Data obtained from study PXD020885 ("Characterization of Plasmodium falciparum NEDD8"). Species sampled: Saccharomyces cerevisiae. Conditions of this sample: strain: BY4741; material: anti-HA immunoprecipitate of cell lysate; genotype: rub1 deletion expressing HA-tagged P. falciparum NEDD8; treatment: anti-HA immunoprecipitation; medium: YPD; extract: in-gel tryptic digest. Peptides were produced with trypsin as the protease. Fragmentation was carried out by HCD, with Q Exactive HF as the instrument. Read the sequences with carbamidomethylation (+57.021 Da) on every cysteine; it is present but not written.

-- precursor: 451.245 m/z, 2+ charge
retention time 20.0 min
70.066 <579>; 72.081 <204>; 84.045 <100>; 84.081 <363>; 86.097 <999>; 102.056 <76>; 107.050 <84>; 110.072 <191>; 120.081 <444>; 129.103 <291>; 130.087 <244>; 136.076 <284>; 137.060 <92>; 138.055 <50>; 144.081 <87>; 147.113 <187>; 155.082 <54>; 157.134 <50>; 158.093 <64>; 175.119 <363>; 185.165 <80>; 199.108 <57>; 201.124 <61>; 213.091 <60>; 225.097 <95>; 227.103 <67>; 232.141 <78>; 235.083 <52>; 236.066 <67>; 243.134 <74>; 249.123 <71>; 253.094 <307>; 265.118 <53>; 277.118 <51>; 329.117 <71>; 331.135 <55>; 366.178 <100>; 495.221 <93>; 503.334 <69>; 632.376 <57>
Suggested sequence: DHLEFLK
Chance of being right: 95%
Also possible: n/a
Modifications: none
Molecular formula: C42H64N10O12
Calculated mass: 900.4705 Da
Backbone bonds with an ion: 4 of 6
Taxon: Saccharomyces cerevisiae
Neutral mass: 900.475 Da
Matched peaks: [(84.045, "E-H2O immonium"), (84.081, "K-NH3 immonium"), (86.097, "L/I immonium"), (102.056, "E immonium"), (110.072, "H immonium"), (120.081, "F immonium"), (129.103, "y1-H2O"), (130.087, "y1-NH3"), (147.113, "y1"), (225.097, "a2"), (235.083, "b2-H2O"), (243.134, "internal LE"), (249.123, "internal EF-CO"), (253.094, "b2"), (277.118, "internal EF"), (366.178, "b3"), (495.221, "b4"), (632.376, "y5-NH3")]